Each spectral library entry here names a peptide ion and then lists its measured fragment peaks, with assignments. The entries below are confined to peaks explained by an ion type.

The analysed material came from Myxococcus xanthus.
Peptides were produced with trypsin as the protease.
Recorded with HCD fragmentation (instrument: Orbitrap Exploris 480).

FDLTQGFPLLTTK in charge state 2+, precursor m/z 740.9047
263.103	57	b(2)
330.167	11	internal DLT
349.208	24	y(3)
376.188	24	b(3)
459.226	19	b(4)-H2O
462.294	14	y(4)
477.234	22	b(4)
672.432	76	y(6)
731.900	8	precursor-H2O²⁺
819.496	17	y(7)
876.522	100	y(8)
987.554	40	y(9)-NH3
1004.568	42	y(9)
1105.633	57	y(10)
Conf.: 99%